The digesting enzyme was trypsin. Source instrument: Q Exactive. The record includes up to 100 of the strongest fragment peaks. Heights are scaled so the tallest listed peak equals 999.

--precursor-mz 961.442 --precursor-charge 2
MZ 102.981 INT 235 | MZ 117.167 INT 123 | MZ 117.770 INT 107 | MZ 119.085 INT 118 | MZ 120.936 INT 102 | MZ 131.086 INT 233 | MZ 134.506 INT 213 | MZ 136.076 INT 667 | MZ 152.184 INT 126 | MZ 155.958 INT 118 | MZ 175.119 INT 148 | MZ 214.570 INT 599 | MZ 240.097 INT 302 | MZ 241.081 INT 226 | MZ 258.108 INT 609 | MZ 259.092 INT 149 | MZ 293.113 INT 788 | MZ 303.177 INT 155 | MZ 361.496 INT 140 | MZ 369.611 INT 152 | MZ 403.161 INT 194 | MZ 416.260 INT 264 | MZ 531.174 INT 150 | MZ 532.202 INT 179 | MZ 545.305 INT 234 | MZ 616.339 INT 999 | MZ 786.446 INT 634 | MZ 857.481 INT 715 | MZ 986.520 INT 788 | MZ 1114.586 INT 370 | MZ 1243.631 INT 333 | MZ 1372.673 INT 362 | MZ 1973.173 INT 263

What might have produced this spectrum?
EQYEEEQEAK[+42.0106]AELQR
Match confidence: 99%
Also possible: none found

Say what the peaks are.
136.076 Y immonium
175.119 y1
240.097 b2-H2O
241.081 b2-NH3
258.108 b2
259.092 int. EE
293.113 int. YE
303.177 y2
403.161 b3-H2O
416.260 y3
532.202 b4-H2O
545.305 y4
616.339 y5
786.446 y6
857.481 y7
986.520 y8
1114.586 y9
1243.631 y10
1372.673 y11

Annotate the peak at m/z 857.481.
The peak at m/z 857.481 belongs to y7, i.e. the last 7 residues (AKAELQR), charge 1+.

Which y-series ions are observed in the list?
y1, y2, y3, y4, y5, y6, y7, y8, y9, y10 and y11.